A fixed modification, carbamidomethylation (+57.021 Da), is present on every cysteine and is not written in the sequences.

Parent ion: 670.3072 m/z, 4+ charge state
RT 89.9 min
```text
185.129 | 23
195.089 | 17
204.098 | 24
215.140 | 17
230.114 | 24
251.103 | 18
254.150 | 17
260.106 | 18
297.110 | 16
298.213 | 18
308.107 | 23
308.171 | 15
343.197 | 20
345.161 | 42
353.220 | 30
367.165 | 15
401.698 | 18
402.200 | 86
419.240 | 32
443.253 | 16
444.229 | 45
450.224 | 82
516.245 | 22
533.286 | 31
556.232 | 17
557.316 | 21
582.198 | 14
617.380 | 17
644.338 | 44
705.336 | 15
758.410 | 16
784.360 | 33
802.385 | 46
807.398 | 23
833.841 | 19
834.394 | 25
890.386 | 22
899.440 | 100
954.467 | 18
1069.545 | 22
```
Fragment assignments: 899.440 y8; 450.224 y8^2; 802.385 y7; 644.338 y12-H2O^2; 419.240 y3; 533.286 y4; 308.107 b2; 1069.545 y10; 890.386 b15^2; 833.841 b14^2; 401.698 y7^2; 556.232 b14^3; 195.089 internal HG; 617.380 internal PLVHGL; 758.410 y14^2; 308.171 internal HGL; 367.165 internal PPGD; 705.336 y6; 582.198 b9^2
Rank 1: FCENHCAEDPLVHGLPPGDNPFR (prob. 0.90)
Modified residues: only the fixed ones
Chemical formula: C116H168N34O36S2
Error: +7.3 ppm
Backbone bonds with an ion: 9 of 22
Order not fixed by the main ion series: F1-C2, E3-D9, P10-H13, G18-D19, P21-R23

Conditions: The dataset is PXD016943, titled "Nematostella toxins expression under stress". Sample: Nematostella vectensis. Proteolysis: trypsin. Spectra were recorded on Q Exactive using HCD fragmentation.